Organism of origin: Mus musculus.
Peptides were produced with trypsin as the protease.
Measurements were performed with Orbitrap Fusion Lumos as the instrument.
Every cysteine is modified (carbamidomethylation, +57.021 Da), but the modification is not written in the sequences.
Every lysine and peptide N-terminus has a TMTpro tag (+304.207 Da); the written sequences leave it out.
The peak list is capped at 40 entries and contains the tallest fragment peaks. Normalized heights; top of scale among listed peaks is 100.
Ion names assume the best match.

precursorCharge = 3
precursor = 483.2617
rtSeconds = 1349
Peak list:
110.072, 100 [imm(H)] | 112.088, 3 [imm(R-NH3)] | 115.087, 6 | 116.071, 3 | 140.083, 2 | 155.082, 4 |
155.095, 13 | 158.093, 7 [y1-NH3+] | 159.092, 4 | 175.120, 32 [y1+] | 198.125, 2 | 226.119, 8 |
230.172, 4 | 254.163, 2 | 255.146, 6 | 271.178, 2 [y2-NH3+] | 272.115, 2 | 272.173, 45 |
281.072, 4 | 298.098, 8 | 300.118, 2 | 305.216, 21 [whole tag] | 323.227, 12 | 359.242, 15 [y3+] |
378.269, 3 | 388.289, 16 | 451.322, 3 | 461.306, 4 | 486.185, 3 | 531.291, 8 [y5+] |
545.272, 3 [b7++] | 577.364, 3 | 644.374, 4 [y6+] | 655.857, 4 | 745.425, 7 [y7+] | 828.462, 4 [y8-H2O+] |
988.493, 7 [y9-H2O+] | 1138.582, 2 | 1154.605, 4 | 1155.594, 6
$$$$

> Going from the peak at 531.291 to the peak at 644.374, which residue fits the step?
Gap: 113.083 | Match: leucine or isoleucine (L/I) | Residue mass: 113.084

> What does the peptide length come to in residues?
The peptide has 10 residues.

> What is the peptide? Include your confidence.
HCTTLGDALR
Estimated confidence: 99%